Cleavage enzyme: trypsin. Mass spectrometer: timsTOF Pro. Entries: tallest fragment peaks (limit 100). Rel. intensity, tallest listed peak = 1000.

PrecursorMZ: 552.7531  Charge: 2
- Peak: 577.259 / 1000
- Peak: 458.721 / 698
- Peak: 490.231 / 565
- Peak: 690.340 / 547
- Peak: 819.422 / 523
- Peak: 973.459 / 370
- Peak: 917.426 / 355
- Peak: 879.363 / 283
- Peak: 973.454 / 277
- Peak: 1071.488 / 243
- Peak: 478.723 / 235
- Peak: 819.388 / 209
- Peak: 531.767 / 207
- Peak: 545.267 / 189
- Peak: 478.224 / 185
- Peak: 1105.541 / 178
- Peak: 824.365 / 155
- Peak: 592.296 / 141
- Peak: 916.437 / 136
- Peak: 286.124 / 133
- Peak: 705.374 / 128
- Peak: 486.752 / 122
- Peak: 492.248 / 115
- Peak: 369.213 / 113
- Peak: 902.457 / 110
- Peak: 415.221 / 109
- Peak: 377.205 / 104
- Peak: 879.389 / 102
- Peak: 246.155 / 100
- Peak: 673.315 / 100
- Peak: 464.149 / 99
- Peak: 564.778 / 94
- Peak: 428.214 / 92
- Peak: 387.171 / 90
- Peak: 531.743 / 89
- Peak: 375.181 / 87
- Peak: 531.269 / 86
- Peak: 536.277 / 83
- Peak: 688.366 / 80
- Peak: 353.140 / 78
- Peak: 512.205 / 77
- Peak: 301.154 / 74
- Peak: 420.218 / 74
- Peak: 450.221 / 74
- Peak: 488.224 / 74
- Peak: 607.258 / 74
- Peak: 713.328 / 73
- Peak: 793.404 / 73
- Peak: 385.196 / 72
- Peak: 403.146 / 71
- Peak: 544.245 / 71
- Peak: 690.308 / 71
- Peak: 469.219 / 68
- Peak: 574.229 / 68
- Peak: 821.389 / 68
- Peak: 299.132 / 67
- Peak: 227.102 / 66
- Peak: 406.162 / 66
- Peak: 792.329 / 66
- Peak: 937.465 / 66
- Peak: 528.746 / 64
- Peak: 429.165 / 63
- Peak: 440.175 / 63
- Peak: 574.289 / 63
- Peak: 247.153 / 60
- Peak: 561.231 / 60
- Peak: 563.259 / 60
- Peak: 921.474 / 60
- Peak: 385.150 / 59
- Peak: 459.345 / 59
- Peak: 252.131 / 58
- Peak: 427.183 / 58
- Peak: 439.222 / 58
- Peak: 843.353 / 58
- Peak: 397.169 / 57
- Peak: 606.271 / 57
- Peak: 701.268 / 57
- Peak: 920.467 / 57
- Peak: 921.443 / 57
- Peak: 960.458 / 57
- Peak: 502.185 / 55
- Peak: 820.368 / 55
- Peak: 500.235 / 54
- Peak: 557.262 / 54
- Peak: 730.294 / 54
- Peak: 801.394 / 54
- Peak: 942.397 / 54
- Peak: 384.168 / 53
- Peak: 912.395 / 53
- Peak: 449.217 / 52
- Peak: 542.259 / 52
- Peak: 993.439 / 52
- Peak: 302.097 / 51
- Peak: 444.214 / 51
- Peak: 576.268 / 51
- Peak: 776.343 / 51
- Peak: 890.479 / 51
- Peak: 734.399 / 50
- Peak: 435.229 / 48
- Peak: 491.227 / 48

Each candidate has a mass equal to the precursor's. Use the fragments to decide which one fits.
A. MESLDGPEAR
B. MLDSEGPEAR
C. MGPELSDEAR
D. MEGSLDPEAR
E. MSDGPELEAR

Choice C (MGPELSDEAR). Compare the matched b and y ions: 3 for A, 3 for B, 9 for C, 3 for D and 3 for E.

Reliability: 0.99
Marked peaks: y2 at 246.155, b3 at 286.124, SDEA internal at 403.146, y8++ at 458.721, y9-H2O++ at 478.224, y9-NH3++ at 478.723, y4 at 490.231, parent-NH3++ at 544.245, y5 at 577.259, y6-NH3 at 673.315, y6 at 690.340, y7 at 819.388, y8 at 916.437, y9 at 973.459